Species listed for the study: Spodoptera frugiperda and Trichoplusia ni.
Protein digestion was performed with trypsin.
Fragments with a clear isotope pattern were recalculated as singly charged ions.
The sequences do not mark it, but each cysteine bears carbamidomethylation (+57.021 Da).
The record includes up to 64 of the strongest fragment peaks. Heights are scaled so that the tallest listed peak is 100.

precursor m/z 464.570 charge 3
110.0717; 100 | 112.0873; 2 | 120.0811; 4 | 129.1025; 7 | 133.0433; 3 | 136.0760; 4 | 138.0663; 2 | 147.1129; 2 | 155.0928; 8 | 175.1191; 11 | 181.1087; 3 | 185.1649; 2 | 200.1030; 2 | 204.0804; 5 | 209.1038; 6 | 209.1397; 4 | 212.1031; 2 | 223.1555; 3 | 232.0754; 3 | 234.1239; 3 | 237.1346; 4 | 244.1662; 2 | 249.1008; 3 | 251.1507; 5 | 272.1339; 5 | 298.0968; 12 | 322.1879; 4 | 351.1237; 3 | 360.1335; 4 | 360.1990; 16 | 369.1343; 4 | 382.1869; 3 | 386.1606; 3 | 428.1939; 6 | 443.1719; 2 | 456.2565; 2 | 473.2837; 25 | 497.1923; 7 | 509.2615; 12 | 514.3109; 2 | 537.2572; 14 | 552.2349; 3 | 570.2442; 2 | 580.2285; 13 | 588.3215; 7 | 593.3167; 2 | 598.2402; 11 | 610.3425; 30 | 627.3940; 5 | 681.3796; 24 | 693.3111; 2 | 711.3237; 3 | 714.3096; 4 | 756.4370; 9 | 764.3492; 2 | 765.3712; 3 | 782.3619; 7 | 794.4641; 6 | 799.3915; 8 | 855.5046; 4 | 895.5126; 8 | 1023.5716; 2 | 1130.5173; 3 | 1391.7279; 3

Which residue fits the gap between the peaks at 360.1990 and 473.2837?
Delta = 113.0847; match: leucine or isoleucine (L/I) (residue mass 113.0841).

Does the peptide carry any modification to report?
No, none.

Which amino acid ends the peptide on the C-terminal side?
R, arginine.

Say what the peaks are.
imm(H) at 110.07; y5 at 610.34; y4 at 473.28; y6 at 681.38; y3 at 360.20; b5-18 at 580.23; b2 at 298.10; y1 at 175.12; b5 at 598.24; y8 at 895.51; b4 at 497.19; b7 at 782.36; y7 at 794.46; internal-AH at 209.10; internal-HL at 251.15; internal-CA-28 at 204.08; y2-17 at 272.13; internal-IAH at 322.19; internal-CAQ at 360.13; b3 at 369.13; internal-CA at 232.08; internal-HL-28 at 223.16; imm(C(cam)) at 133.04; internal-AH-28 at 181.11; b3-18 at 351.12; b4^2+ at 249.10; b6 at 711.32; internal-AQ at 200.10; b6-18 at 693.31; y5-17 at 593.32; y9 at 1023.57; b7-18 at 764.35; a5 at 570.24; y4-17 at 456.26; imm(R-17) at 112.09

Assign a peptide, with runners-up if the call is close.
1. HCAQTIAHLANR (0.99)

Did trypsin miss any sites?
None were missed.

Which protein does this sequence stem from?
SFRICE_008954 (SFRICE_008954, A0A2H1VZQ4, Spodoptera frugiperda), residues 636 to 647; the same sequence is also encoded elsewhere (other genes: 2).

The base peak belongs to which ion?
You are looking at imm(H) at m/z 110.0717, which corresponds to the immonium ion of histidine.

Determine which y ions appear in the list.
y1, y3, y4, y5, y6, y7, y8 and y9.